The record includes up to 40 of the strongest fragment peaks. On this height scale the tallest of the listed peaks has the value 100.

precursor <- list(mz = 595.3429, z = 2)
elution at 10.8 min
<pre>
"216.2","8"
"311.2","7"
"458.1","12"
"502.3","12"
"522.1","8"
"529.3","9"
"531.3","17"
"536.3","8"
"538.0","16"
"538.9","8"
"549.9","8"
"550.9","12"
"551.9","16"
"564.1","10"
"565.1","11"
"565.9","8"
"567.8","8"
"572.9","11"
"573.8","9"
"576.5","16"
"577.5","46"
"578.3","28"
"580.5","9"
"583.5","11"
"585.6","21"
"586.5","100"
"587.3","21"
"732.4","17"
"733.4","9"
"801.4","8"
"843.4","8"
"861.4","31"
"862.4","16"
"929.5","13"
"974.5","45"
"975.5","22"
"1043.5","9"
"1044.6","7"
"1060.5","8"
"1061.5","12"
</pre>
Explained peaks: 502.3: y4; 732.4: y6; 861.4: y7; 974.5: y8; 551.9: y9++; 216.2: b2; 458.1: b4; 801.4: b7; 929.5: b8; 1043.5: b9; 843.4: y7-H2O; 311.2: b3-H2O; 586.5: prec-H2O++; 733.4: y6 M+1; 862.4: y7 M+1; 975.5: y8 M+1; 1044.6: b9 M+1
Interpretation: SKIETELKNK
Confidence in the match: very strong
Chemical formula: C51H92N14O18
Calculated monoisotopic mass: 1188.6714 Da
Matched intensity: 52%
Protein: Calcyclin-binding protein (Cacybp, Q9CXW3)
Position in protein: 36-45
Measured neutral mass: 1188.671 Da
Order not fixed by the main ion series: T5-E6

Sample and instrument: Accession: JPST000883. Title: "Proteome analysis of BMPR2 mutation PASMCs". Organism: Mus musculus. Experimental condition: material: pulmonary artery smooth muscle cells; genotype: BMPR2 mutant, PERK conditional knockout; treatment: hypoxia. Peptides were produced with trypsin as the protease. Instrument = Orbitrap Fusion ETD. MS2 resolution: low (0.5 m/z tolerance).